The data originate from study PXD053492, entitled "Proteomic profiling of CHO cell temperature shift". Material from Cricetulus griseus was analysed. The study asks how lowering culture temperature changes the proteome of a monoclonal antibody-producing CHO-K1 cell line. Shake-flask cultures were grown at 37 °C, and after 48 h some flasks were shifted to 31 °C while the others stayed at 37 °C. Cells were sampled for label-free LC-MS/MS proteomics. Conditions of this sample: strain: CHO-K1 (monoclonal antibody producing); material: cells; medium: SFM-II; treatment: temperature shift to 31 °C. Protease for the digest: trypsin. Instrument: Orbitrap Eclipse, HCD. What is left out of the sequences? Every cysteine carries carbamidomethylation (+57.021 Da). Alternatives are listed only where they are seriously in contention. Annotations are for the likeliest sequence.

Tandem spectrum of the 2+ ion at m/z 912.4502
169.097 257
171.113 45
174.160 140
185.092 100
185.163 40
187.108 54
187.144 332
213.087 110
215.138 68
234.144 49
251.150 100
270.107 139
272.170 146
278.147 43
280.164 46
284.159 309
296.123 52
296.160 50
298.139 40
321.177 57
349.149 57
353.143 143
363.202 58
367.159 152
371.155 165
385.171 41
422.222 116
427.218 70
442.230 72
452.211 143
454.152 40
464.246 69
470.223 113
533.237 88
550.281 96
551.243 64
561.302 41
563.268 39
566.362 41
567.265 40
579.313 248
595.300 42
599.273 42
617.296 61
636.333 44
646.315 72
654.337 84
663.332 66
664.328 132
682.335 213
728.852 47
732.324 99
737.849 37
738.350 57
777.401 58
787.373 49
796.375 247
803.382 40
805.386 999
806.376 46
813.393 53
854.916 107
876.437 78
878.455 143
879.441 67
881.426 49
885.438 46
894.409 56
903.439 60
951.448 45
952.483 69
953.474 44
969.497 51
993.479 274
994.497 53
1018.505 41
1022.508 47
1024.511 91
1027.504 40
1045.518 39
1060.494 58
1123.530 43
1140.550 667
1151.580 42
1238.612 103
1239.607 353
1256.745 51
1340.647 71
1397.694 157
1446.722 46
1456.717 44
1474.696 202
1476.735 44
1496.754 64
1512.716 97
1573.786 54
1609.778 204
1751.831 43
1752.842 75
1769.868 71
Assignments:
234.144  y(2)
321.177  y(3)
422.222  y(4)
550.281  y(5)
777.401  y(7)
878.455  y(8)
993.479  y(9)
1140.550  y(10)
1239.607  y(11)
1340.647  y(12)
1397.694  y(13)
1512.716  y(14)
1609.778  y(15)
805.386  y(15)++
215.138  b(2)
427.218  b(4)
1123.530  y(10)-NH3
796.375  y(15)-H2O++
187.144  a(2)
903.439  prec-H2O++
270.107  int(PDG)
371.155  int(PDGT)
470.223  int(PDGTV)
Leading candidate: TLPDGTVFDTNIQTSSK, 98%
Modified residues: none
Monoisotopic mass: 1822.8949 Da
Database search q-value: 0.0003
Peptide ends: one end was not made by the enzyme
Residues the ladder does not order: T1-L2, N11-I12, S16-K17